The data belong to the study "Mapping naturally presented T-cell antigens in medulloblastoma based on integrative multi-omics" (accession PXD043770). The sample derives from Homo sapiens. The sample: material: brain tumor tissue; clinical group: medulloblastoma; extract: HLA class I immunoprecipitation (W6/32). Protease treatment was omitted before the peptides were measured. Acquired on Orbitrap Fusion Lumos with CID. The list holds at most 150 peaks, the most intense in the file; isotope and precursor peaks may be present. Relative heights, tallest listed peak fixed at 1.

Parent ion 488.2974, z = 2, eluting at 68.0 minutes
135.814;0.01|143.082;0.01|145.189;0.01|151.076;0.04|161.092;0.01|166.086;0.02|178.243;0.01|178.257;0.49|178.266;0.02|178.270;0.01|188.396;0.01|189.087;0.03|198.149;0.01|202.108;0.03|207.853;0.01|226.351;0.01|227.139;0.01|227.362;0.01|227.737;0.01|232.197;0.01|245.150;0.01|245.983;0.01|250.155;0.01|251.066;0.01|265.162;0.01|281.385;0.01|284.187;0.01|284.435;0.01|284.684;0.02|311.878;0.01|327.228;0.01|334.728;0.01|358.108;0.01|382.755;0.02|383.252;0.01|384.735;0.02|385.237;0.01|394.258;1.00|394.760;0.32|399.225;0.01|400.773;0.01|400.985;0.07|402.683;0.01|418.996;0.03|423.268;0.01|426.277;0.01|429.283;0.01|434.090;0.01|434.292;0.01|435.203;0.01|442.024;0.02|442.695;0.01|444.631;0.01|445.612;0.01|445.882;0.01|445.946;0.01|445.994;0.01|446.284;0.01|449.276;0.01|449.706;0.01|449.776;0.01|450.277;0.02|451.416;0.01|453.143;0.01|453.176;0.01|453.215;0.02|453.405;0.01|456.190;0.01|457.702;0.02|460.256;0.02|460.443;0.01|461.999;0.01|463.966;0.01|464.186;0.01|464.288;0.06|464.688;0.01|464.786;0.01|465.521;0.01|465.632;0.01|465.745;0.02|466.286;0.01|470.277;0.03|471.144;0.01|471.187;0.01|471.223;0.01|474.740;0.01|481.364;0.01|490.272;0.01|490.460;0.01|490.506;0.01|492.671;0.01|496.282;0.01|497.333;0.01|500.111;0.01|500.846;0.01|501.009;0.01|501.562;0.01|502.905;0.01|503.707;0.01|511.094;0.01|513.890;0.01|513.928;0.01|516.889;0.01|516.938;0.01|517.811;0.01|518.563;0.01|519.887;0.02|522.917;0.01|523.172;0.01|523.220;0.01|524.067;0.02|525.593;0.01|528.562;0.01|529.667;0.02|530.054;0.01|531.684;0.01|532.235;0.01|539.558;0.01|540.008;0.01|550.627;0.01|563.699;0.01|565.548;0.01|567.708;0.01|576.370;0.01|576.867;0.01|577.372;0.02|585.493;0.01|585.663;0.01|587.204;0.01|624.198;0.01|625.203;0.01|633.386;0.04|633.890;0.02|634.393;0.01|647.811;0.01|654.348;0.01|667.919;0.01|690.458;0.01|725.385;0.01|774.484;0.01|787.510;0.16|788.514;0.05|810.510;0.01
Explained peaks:
ion	m/z
y1	166.086
y4	464.288
y5	577.372
y7	787.510
y7++	394.258
b2	189.087
b4	399.225
b8	810.510
a2	161.092
y7++ isotope	394.760
y7 isotope	788.514
Ranked matches:
1. TSLPLGKLF - secure, 98%
Elemental formula: C47H78N10O12 | Theoretical neutral mass: 974.5801 Da | Mass error: +0.2 ppm | Protein match: Breast carcinoma-amplified sequence 1 (BCAS1, O75363) | Precursor neutral mass: 974.580 Da